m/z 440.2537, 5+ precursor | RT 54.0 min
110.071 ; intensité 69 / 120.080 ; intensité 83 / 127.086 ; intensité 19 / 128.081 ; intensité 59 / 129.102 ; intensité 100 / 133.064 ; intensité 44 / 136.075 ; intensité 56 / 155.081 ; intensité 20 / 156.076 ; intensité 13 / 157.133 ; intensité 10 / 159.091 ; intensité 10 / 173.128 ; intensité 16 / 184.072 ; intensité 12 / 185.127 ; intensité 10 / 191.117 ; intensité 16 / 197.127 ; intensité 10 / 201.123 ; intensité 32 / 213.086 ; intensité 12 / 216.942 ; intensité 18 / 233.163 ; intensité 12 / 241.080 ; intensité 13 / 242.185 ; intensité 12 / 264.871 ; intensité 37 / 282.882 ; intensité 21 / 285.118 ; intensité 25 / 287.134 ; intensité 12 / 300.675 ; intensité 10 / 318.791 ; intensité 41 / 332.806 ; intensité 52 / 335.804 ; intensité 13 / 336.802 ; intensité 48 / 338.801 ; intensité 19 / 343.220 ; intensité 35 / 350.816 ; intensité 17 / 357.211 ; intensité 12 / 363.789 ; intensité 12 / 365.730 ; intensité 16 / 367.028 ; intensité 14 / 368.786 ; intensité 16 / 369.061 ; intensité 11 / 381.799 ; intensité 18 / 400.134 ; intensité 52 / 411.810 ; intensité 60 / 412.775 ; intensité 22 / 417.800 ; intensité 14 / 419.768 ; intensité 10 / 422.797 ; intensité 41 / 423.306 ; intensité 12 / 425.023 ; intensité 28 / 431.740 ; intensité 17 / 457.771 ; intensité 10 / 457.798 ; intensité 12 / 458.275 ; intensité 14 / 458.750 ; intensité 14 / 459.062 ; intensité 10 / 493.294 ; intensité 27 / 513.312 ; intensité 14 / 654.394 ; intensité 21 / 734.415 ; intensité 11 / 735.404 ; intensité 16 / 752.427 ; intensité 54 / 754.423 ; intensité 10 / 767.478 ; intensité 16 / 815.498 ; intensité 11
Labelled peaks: 285.118 y2 +HE, 654.394 y5 +KKL, 767.478 y6 +L, 457.771 y7 2+ +F, 493.294 y8 2+ +A, 513.312 b4, 300.675 b5 2+ +S, 110.071 H immonium, 120.080 F immonium
Sequence: RKVESLQEEIAFLKKLHE (90%)
PTMs: none
Calculated mass: 2196.2267 Da
Error: +2.5 ppm
Intensity explained: 17%
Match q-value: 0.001
Source protein: Vimentin (VIM, P08670)
Residues the ladder does not order: R1-E4, L6-I10, K14-L16, H17-E18

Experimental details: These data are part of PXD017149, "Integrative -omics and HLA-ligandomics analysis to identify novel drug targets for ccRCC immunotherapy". Taxonomy: Homo sapiens. Recorded for this sample: material: tumor tissue; clinical group: clear cell renal cell carcinoma; extract: HLA class II peptides (Tü39 and L243 immunoprecipitation). The workflow contained no protease digestion step. Setup: LTQ Orbitrap, HCD.